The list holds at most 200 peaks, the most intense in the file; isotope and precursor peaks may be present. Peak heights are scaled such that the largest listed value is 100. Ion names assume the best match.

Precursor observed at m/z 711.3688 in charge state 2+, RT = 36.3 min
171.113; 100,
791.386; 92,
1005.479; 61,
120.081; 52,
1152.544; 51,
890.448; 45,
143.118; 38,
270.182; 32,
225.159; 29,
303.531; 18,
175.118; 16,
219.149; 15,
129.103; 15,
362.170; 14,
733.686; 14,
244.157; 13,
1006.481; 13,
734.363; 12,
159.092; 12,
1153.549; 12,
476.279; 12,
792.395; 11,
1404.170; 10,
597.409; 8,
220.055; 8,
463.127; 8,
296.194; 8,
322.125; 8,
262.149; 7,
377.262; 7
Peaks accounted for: 120.08 = F immonium | 143.12 = a2 | 171.11 = b2 | 175.12 = y1 | 262.15 = y2 | 270.18 = b3 | 362.17 = VFD internal | 476.28 = y4 | 734.36 = y6 | 791.39 = y7 | 792.40 = y7 13C | 890.45 = y8 | 1005.48 = y9 | 1006.48 = y9 13C | 1152.54 = y10 | 1153.55 = y10 13C
Candidate: VAVFDVGEETLSR
Assignment confidence: 99%
Modifications: none; Elemental formula: C62H100N16O22; Monoisotopic mass: 1420.7198 Da; Error: +2.3 ppm; Share of listed intensity explained: 77%; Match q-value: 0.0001; Taxon: Pyrococcus furiosus; Precursor neutral mass: 1420.723 Da; Order not shown by the fragments: V1-A2, T10-L11

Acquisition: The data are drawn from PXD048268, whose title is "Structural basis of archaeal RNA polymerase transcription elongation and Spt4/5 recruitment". Derived from Pyrococcus furiosus. Conditions of this sample: material: His-tag affinity eluate from cell lysate; genotype: His-tagged rpoD (RNA polymerase subunit D); treatment: pulldown bait: His-tagged RNA polymerase; time: 12 hours growth; medium: half-strength SME with yeast extract, peptone, pyruvate; setting: 95 °C, anaerobic. The peptides come from proteins digested with trypsin. Acquisition instrument: Q Exactive HF.